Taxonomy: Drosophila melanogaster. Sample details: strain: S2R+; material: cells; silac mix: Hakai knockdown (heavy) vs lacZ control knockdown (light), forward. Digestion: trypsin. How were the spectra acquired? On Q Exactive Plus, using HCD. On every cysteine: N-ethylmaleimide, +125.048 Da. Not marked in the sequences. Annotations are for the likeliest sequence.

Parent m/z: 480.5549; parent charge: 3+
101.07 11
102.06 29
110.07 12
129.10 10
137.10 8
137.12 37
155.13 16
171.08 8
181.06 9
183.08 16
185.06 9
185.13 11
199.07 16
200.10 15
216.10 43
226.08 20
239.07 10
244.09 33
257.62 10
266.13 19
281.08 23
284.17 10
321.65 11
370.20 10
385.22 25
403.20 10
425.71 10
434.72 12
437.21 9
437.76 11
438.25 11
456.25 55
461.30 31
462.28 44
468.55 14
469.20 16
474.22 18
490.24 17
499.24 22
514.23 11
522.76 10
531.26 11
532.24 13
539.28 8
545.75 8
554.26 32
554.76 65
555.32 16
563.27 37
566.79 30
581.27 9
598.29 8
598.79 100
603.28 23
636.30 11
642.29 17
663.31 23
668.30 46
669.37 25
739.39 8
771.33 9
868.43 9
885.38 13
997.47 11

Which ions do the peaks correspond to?
185.13 is y1; 403.20 is y3; 532.24 is y4; 603.28 is y5; 739.39 is y6; 370.20 is y6(2+); 868.43 is y7; 434.72 is y7(2+); 997.47 is y8; 499.24 is y8(2+); 563.27 is y9(2+); 598.79 is y10(2+); 663.31 is y11(2+); 244.09 is b2; 514.23 is y4-H2O; 257.62 is y4-H2O(2+); 539.28 is y5-CH4SO; 425.71 is y7-H2O(2+); 490.24 is y8-H2O(2+); 554.26 is y9-H2O(2+); 554.76 is y9-NH3(2+); 566.79 is y10-CH4SO(2+); 226.08 is b2-H2O; 216.10 is a2; 200.10 is int(AQ); 101.07 is imm. Q; 102.06 is imm. E

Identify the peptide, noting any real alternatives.
NEAQEEK(+8)AEM(ox)AR(+10) - 0.90

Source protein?
T-complex protein 1 subunit beta (CCT2, Q9W392), residues 13 to 24.

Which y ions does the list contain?
y1, y3, y4, y5, y6, y7, y8, y9, y10 and y11.